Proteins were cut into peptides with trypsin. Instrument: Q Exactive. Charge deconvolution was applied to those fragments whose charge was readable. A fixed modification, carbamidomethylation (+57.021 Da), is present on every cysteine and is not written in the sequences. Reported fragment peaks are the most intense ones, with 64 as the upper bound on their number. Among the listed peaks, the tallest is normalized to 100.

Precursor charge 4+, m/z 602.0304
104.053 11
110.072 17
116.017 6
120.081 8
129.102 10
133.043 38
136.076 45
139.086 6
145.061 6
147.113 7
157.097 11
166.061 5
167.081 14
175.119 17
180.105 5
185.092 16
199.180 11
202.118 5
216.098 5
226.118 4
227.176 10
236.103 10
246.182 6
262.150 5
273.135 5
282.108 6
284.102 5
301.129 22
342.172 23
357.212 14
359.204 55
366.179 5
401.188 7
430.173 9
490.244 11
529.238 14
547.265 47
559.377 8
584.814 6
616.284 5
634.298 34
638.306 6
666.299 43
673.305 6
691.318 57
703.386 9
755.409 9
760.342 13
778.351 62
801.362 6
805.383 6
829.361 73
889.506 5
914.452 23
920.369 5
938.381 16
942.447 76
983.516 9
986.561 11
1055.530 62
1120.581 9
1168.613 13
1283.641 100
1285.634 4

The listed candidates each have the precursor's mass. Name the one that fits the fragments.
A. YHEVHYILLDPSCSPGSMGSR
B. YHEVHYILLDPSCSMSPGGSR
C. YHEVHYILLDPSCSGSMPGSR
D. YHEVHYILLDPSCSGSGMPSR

Answer: D, YHEVHYILLDPSCSGSGMPSR. The number of matched b and y ions is 15 for A, 15 for B, 17 for C and 20 for D.

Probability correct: 99%
Labelled peaks:
b10	1283.641
b7	942.447
b6	829.361
b8	1055.530
y8	778.351
y7	691.318
y3	359.204
y5	547.265
Y immonium	136.076
b5	666.299
C(cam) immonium	133.043
y6	634.298
a7	914.452
b2	301.129
y1	175.119
H immonium	110.072
y9	938.381
PS internal	185.092
PS-H2O internal	167.081
b4	529.238
y8-H2O	760.342
b9	1168.613
PS-CO internal	157.097
IL-CO internal	199.180
y4	490.244
M immonium	104.053
IL internal	227.176
b3	430.173
SG internal	145.061
b13-H2O²⁺	805.383
b9²⁺	584.814
y7-H2O	673.305
a6	801.362
a5	638.306
a2	273.135
y2	262.150
y3²⁺	180.105
y6-H2O	616.284
HEV internal	366.179
y9-H2O	920.369